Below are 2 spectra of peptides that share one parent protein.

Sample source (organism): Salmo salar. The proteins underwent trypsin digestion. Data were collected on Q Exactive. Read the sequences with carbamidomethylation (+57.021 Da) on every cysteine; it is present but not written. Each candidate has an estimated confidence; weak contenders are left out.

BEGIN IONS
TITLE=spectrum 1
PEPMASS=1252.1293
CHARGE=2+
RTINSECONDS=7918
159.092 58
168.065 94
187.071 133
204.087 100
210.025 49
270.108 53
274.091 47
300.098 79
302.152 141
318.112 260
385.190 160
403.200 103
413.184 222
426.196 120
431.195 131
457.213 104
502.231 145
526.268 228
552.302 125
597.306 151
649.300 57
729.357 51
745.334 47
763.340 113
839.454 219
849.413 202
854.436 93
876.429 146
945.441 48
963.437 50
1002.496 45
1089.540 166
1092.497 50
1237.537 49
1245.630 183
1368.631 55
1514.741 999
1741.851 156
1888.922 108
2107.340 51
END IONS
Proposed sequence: EGMILAFGGLPGDGVSYSSIEYLK
Confidence: 0.99
What each peak is: 187.071: b2; 270.108: internal PGD; 300.098: b3-H2O; 302.152: internal GMI; 318.112: b3; 403.200: a4; 413.184: b4-H2O; 426.196: internal PGDGV; 431.195: b4; 526.268: b5-H2O; 552.302: y4; 597.306: b6-H2O; 839.454: y7; 876.429: b9; 1002.496: y8; 1089.540: y9; 1245.630: y11; 1514.741: y14; 1741.851: y17; 1888.922: y18

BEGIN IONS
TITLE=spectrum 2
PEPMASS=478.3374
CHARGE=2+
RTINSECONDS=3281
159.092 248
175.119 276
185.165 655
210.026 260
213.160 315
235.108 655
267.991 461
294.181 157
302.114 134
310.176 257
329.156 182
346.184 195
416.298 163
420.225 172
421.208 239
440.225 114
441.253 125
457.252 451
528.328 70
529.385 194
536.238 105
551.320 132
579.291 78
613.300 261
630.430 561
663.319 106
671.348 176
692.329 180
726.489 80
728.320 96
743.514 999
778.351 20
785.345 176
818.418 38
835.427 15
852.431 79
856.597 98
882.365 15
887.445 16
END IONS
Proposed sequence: VILTILKR
Confidence: 0.99
What each peak is: 175.119: y1; 185.165: a2; 213.160: b2; 416.298: y3; 529.385: y4; 630.430: y5; 726.489: y6-NH3; 743.514: y6; 856.597: y7

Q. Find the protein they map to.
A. Sex hormone-binding globulin (shbg, A0A1S3N6W1).

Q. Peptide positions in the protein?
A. VILTILKR (288-295), EGMILAFGGLPGDGVSYSSIEYLK (340-363).

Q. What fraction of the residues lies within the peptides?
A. Of the 397 residues in the protein, the peptides cover 32, or 8%.